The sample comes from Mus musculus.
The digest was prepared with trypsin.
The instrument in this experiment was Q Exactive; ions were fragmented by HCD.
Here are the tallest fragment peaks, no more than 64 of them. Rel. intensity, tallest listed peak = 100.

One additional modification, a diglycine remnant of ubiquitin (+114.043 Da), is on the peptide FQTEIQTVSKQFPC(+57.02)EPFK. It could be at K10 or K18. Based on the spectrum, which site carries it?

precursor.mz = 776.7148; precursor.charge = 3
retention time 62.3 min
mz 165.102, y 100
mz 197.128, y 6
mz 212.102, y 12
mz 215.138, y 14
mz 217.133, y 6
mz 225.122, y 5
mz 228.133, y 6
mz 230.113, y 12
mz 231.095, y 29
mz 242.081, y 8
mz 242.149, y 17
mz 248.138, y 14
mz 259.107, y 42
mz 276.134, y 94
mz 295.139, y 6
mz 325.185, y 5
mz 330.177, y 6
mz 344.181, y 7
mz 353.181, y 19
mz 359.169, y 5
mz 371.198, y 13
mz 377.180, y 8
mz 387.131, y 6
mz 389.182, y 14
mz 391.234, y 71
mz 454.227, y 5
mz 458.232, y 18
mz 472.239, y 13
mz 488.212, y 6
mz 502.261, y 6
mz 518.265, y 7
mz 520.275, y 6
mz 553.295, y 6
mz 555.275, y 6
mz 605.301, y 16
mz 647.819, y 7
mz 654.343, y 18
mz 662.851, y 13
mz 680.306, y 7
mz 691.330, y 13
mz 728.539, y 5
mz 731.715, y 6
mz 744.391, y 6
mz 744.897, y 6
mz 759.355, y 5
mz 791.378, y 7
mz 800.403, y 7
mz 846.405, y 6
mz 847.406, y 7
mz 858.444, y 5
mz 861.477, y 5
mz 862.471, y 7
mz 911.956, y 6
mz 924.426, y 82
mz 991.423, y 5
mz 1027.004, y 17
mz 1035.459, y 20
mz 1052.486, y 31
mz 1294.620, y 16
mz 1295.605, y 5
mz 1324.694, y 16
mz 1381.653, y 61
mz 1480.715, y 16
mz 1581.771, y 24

The assignment to K10 agrees with y3 at 391.234, y7 at 924.426 and y8 at 1052.486, while the assignment to K18 does not. The answer is K10, corresponding to FQTEIQTVSK(+114.04)QFPC(+57.02)EPFK.

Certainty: 0.99
Fragment annotation: 391.234 [y3], 520.275 [y4], 680.306 [y5], 389.182 [y6^2], 924.426 [y7], 1052.486 [y8], 1294.620 [y9], 647.819 [y9^2], 1381.653 [y10], 691.330 [y10^2], 1480.715 [y11], 1581.771 [y12], 911.956 [y14^2], 1027.004 [y16^2], 276.134 [b2], 377.180 [b3], 502.261 [y4-18], 1035.459 [y8-17], 846.405 [y13-18^2], 259.107 [b2-17], 359.169 [b3-18], 488.212 [b4-18], 248.138 [a2], 212.102 [internal-QT-18], 230.113 [internal-QT], 231.095 [internal-TE], 242.149 [internal-IQ], 330.177 [internal-SK(+114.04)], 344.181 [internal-TEI], 387.131 [internal-PC(+57.02)E], 458.232 [internal-SK(+114.04)Q], 472.239 [internal-QTEI], 605.301 [internal-SK(+114.04)QF]